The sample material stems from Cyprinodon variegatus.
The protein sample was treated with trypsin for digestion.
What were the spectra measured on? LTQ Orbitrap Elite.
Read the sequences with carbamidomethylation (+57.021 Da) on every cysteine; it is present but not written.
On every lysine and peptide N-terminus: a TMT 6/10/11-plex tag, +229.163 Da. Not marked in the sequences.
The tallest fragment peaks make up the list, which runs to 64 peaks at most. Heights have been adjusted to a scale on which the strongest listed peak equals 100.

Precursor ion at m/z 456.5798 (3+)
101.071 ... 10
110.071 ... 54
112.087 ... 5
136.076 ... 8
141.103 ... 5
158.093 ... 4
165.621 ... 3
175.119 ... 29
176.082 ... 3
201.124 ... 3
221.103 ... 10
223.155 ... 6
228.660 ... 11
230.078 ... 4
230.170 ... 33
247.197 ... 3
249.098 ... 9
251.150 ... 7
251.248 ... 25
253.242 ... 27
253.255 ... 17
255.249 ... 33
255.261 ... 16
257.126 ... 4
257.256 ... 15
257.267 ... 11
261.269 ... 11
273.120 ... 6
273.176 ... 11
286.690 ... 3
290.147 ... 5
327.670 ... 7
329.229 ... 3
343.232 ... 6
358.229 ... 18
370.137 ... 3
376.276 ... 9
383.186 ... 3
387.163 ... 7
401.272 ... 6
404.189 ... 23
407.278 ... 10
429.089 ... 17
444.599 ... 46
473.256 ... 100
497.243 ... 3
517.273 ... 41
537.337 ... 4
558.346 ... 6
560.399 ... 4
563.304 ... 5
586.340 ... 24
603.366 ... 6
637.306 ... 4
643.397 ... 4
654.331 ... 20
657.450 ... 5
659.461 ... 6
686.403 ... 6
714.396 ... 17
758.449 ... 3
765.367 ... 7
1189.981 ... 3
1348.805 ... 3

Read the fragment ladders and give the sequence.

The precursor at m/z 456.5798 with charge 3+ has a neutral mass of 1366.718 Da.

y ladder, read from the C-terminal end, beginning with water plus a proton (19.018):
y1 175.119: +156.101 = R
y2 290.147: +115.028 = D
y3 404.189: +114.042 = N
y4 517.273: +113.084 = L/I
y5 654.331: +137.058 = H
The gap from the last y ion to the whole peptide (MH+) is 713.39, which corresponds to an unresolved gap

The b series is read from the N-terminus and starts from a proton (1.007):
b1 358.229: +357.222 = Q with the terminal +229.16
b2 473.256: +115.027 = D
b3 586.340: +113.084 = L/I
b4 714.396: +128.056 = Q

The matching sequence is QDLQHLNDR, which has a calculated mass of 1366.716 Da. Caveat: nothing in these steps tells L from I.

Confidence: 99%
Peak identities: 175.119 (y1); 290.147 (y2); 404.189 (y3); 517.273 (y4); 654.331 (y5); 327.670 (y5²⁺); 358.229 (b1); 473.256 (b2); 586.340 (b3); 714.396 (b4); 158.093 (y1-NH3); 273.120 (y2-NH3); 387.163 (y3-NH3); 637.306 (y5-NH3); 765.367 (y6-NH3); 383.186 (y6-NH3²⁺); 497.243 (y8-NH3²⁺); 558.346 (a3); 686.403 (a4); 223.155 (int. HL-CO); 230.078 (int. ND); 251.150 (int. HL); 101.071 (imm(Q)); 110.071 (imm(H)); 112.087 (imm(R-NH3)); 230.170 (cleaved tag)